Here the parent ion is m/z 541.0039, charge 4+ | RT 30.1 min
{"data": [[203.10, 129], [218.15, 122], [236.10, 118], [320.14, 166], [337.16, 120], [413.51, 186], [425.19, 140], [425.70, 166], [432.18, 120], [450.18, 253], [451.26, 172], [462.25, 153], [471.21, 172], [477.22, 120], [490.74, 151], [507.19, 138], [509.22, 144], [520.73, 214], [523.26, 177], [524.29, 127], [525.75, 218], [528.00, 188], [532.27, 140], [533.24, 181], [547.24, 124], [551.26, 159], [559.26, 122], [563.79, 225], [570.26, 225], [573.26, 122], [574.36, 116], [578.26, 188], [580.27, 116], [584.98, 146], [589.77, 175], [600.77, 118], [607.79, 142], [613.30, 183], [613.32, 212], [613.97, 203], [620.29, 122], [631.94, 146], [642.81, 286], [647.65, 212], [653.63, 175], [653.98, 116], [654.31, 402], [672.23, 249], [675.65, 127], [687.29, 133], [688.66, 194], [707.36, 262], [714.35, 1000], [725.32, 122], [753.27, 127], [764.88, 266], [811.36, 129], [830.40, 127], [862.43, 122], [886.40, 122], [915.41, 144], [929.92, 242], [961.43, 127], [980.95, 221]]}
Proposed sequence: TTTSNEDKASQHFTYFQR 90%
Molecular formula: C93H137N27O33 | Calculated monoisotopic mass: 2159.9872 Da | Error: -0.3 ppm | Share of listed intensity explained: 22% | Bonds covered: 5 of 17 | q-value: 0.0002 | Precursor neutral mass: 2159.986 Da
Assignments:
b2+	203.10
y7-H2O++	490.74
b10-H2O++	509.22
b11-H2O++	573.26
y4+	613.30
b16+++	620.29
y10++	642.81
y16+++	653.63
y5+	714.35
b16++	929.92

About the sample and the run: The specimen is from Flavobacterium johnsoniae. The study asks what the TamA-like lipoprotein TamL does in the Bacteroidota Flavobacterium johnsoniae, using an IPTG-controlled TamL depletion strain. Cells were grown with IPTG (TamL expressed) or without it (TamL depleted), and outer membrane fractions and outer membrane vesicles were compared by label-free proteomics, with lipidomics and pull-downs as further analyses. The sample: medium: CYE medium. Protease for the digest: trypsin. Analysis was carried out on timsTOF Pro.